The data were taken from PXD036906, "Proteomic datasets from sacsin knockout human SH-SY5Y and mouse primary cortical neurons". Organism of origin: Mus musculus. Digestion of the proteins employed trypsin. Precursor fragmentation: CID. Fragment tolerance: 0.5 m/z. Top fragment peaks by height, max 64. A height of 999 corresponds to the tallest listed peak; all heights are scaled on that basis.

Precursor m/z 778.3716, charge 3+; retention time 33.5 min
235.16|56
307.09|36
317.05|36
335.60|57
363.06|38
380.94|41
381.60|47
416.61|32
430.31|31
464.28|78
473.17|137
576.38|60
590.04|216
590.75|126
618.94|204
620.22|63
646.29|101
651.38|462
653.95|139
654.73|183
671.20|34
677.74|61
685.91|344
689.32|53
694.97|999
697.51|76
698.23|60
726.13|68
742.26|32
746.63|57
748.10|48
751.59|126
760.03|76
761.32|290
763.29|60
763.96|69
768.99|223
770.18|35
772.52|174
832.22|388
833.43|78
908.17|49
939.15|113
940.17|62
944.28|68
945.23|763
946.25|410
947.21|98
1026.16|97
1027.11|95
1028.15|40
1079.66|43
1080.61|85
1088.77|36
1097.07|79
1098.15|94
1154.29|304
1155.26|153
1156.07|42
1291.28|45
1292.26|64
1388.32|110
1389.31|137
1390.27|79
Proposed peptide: [+229.1629]-TVGGC[+57.0215]GALPHGASC[+57.0215]PYSQER, probability 99%
Mods: a TMT 6/10/11-plex tag on the N-terminus, carbamidomethylation on C5 and carbamidomethylation on C14
Formula: C94[13C]4H154N29[15N]O32S2
Precursor mass error: +1.6 ppm
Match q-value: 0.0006
Source protein: Serine/threonine-protein phosphatase 6 regulatory ankyrin repeat subunit C (Ankrd52, Q8BTI7)
Organism: Mus musculus
Neutral mass: 2332.093 Da
Residues the ladder does not order: T1-A7, C14-R20
What each peak is: b8++ at 473.17 | b10++ at 590.04 | b11++ at 618.94 | y11++ at 646.29 | b12++ at 654.73 | y12++ at 694.97 | y13-H2O++ at 742.26 | y13++ at 751.59 | b6 or y6-H2O at 761.32 | b14-H2O++ at 768.99 | precursor-H2O+++ at 772.52 | b7 at 832.22 | y7 at 939.15 | y7 13C at 940.17 | b8 at 945.23 | b8 13C at 946.25 | y8 at 1026.16 | y9 at 1097.07 | y10 at 1154.29 | y10 13C at 1155.26 | y11 at 1291.28 | y12 at 1388.32